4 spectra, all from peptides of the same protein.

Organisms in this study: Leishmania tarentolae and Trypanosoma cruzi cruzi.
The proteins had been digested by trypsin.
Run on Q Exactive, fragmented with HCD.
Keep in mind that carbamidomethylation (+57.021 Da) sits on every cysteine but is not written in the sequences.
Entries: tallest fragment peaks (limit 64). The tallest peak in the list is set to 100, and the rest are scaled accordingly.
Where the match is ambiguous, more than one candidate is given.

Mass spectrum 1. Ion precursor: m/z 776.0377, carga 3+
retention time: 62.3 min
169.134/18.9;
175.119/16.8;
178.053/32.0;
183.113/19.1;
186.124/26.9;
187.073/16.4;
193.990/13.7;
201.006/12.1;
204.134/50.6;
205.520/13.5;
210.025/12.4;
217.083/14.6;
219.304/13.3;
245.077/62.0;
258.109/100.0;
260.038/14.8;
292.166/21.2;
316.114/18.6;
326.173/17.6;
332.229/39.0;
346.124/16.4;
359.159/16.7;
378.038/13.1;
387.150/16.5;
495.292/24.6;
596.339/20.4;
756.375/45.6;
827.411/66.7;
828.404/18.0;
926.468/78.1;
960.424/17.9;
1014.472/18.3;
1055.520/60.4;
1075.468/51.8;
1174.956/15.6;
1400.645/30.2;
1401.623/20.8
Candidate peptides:
1. AADETNTTRDPVEVACTYKGK, probability 99%
Assigned peaks:
204.134: y2
332.229: y3
495.292: y4
596.339: y5
756.375: y6
827.411: y7
926.468: y8
1055.520: y9
258.109: b3
387.150: b4
960.424: b9
1075.468: b10
1400.645: b13
186.124: y2-H2O
359.159: a4
187.073: internal AD
217.083: internal DE-CO
245.077: internal DE
292.166: internal YK
316.114: internal ADE
326.173: internal PVE
346.124: internal DET

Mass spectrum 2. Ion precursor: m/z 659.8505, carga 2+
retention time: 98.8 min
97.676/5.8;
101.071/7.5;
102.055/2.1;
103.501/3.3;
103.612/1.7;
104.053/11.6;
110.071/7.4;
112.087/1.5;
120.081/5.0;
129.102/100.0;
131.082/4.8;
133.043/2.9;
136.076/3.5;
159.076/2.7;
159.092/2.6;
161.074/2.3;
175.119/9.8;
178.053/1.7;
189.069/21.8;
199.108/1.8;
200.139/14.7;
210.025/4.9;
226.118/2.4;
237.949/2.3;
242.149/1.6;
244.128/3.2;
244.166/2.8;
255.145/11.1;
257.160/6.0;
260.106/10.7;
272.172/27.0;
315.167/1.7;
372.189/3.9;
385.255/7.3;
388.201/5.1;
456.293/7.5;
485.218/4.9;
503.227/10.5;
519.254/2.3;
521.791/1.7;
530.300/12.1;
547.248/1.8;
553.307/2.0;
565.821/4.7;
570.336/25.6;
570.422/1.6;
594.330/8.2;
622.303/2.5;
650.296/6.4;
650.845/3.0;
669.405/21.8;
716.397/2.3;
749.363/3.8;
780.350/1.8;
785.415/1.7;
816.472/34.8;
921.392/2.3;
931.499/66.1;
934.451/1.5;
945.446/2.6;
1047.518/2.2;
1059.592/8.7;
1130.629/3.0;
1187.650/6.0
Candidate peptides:
1. MGAKDFVNALPR, probability 99%
Assigned peaks:
175.119: y1
272.172: y2
385.255: y3
456.293: y4
570.336: y5
669.405: y6
816.472: y7
931.499: y8
1059.592: y9
530.300: y9++
1130.629: y10
565.821: y10++
1187.650: y11
594.330: y11++
189.069: b2
260.106: b3
388.201: b4
503.227: b5
650.296: b6
749.363: b7
934.451: b9
255.145: y2-NH3
553.307: y5-NH3
521.791: y9-NH3++
485.218: b5-H2O
161.074: a2
622.303: a6
650.845: p-H2O++
200.139: internal AK
244.128: internal KD
257.160: internal GAK
315.167: internal AKD
372.189: internal GAKD
104.053: immonium M
112.087: immonium R-NH3
120.081: immonium F

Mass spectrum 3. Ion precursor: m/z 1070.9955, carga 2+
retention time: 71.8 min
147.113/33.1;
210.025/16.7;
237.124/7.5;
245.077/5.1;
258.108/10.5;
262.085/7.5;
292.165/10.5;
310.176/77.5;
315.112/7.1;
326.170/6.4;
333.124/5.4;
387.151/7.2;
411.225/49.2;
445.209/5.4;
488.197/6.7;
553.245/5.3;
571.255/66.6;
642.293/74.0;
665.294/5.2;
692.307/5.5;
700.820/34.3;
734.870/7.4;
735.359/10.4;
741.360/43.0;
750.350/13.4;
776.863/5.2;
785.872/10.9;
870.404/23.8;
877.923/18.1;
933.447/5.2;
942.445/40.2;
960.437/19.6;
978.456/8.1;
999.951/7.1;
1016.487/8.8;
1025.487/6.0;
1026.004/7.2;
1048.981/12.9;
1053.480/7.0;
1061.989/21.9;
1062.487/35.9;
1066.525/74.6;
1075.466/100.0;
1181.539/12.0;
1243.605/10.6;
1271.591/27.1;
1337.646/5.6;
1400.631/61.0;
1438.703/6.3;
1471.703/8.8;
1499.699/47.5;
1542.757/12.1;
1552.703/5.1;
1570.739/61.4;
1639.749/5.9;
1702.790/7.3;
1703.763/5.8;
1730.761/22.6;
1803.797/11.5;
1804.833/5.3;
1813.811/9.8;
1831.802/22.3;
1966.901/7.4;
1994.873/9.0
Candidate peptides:
1. AADETNTTRDPVEVACTYK, probability 99%
Assigned peaks:
147.113: y1
310.176: y2
411.225: y3
571.255: y4
642.293: y5
741.360: y6
870.404: y7
1066.525: y9
1337.646: y11
1438.703: y12
877.923: y15++
942.445: y16++
999.951: y17++
258.108: b3
387.151: b4
488.197: b5
960.437: b9
1075.466: b10
1271.591: b12
1400.631: b13
700.820: b13++
1499.699: b14
750.350: b14++
1570.739: b15
785.872: b15++
1730.761: b16
1831.802: b17
1994.873: b18
292.165: y2-H2O
553.245: y4-H2O
933.447: y16-H2O++
692.307: b13-NH3++
776.863: b15-H2O++
1813.811: b17-H2O
1471.703: a14
1061.989: p-H2O++
1062.487: p-NH3++
245.077: internal DE
262.085: internal CT
315.112: internal ACT-H2O
326.170: internal PVE
333.124: internal ACT

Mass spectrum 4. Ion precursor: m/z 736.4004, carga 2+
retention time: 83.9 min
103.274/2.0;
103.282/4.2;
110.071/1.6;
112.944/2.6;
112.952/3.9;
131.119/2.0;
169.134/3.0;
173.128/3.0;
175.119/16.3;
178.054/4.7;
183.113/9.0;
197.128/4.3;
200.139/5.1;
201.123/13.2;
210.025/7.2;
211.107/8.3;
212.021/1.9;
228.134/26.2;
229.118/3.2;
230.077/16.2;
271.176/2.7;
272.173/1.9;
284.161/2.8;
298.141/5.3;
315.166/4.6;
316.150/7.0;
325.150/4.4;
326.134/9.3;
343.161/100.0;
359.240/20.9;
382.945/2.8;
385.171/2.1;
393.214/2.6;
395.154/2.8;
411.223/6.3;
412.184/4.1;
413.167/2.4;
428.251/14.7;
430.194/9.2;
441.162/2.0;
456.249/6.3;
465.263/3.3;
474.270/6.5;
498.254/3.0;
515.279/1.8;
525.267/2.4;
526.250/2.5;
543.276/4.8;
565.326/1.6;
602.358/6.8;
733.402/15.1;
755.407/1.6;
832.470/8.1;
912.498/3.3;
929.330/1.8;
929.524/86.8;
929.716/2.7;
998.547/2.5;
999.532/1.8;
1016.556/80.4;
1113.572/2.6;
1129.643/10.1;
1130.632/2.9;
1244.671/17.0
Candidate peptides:
1. LNDISPVMKDAIR, probability 99%
Assigned peaks:
175.119: y1
359.240: y3
474.270: y4
602.358: y5
733.402: y6
832.470: y7
929.524: y8
465.263: y8++
1016.556: y9
1129.643: y10
565.326: y10++
1244.671: y11
228.134: b2
343.161: b3
456.249: b4
543.276: b5
998.547: b9
1113.572: b10
271.176: y2-NH3
912.498: y8-NH3
999.532: y9-NH3
211.107: b2-NH3
325.150: b3-H2O
326.134: b3-NH3
525.267: b5-H2O
526.250: b5-NH3
200.139: a2
315.166: a3
428.251: a4
515.279: a5
169.134: internal PV-CO
173.128: internal IS-CO
183.113: internal IS-H2O
197.128: internal PV
201.123: internal IS
229.118: internal DI
230.077: internal ND
284.161: internal SPV
298.141: internal DIS-H2O
316.150: internal DIS
430.194: internal NDIS

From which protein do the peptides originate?
GTP-binding protein-like protein (LtaPh_2602600, A0A640KJ98, Leishmania tarentolae).

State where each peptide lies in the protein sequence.
MGAKDFVNALPR (67-78), LNDISPVMKDAIR (101-113), AADETNTTRDPVEVACTYK (363-381), AADETNTTRDPVEVACTYKGK (363-383).

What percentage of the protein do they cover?
They cover 46 of 604 residues (8%).